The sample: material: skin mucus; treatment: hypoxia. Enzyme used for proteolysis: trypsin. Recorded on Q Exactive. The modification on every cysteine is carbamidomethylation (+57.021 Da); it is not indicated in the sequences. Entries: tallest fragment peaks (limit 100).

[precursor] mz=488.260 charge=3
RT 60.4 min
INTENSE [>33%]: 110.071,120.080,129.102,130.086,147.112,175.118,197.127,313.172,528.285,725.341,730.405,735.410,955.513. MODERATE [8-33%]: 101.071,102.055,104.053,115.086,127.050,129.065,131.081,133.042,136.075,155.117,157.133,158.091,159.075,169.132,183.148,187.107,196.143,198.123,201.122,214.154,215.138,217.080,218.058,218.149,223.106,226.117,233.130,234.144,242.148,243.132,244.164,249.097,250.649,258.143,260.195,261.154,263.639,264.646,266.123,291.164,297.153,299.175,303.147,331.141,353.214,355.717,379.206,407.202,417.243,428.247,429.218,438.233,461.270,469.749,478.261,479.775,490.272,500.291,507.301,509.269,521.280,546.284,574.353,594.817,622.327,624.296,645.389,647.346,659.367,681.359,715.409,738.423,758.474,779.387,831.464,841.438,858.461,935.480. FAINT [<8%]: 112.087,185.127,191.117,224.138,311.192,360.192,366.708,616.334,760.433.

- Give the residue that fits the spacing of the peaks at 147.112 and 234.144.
  Gap of 87.032 observed, consistent with residue mass 87.032 for serine (S).

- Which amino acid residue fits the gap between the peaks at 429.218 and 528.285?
  The interval measures 99.067 and matches valine (V), residue mass 99.068.

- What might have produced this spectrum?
  TGNRVPITDAFGSK (99%)

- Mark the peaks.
  y1 at 147.11; y2 at 234.14; y3 at 291.16; y4 at 438.23; y5 at 509.27; y6 at 624.30; y7 at 725.34; y9 at 935.48; y13 2+ at 681.36; b2 at 159.08; b4 at 429.22; b5 at 528.29; b5 2+ at 264.65; b6 2+ at 313.17; b7 at 738.42; y1-H2O at 129.10; y1-NH3 at 130.09; a2 at 131.08; a5 at 500.29; R-NH3 immonium at 112.09; F immonium at 120.08
Looks chimeric with: KLQHPQALEIER, charge 3, m/z 487.94; its peaks: y1 at 175.12; y3 at 417.24; b4 at 507.30; y4 at 546.28; y5 at 659.37; y6 at 730.41; y7 at 858.46; y8 at 955.51